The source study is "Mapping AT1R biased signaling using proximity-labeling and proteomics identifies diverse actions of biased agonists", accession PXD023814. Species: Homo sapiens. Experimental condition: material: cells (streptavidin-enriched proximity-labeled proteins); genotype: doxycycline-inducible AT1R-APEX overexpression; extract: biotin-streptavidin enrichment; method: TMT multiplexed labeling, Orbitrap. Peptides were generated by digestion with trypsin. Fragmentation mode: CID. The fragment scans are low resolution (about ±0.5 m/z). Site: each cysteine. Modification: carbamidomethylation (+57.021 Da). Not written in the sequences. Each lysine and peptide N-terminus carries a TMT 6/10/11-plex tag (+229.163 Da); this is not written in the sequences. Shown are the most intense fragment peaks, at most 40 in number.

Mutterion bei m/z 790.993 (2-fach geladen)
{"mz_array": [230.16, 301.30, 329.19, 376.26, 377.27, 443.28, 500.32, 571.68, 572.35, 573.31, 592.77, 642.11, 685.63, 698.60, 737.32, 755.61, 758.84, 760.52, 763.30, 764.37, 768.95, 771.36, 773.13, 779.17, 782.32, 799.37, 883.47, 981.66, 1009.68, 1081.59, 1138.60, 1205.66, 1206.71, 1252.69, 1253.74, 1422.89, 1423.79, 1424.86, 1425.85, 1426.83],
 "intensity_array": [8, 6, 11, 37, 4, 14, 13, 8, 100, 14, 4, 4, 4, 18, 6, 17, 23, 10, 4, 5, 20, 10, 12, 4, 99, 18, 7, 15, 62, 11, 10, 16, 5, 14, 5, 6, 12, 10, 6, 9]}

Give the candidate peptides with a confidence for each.
VNGPTTPIPVK (prob. 0.99)

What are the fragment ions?
a1: 301.30
b1: 329.19
y1: 376.26
y1 13C: 377.27
b2: 443.28
b3: 500.32
y3: 572.35
y3 13C: 573.31
y4: 685.63
a6: 771.36
b6: 799.37
y6: 883.47
b8: 1009.68
y8: 1081.59
y9: 1138.60
b10: 1205.66
b10 13C: 1206.71
y10: 1252.69
y10 13C: 1253.74

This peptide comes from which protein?
Pyruvate carboxylase, mitochondrial (PC, P11498), residues 509 to 519.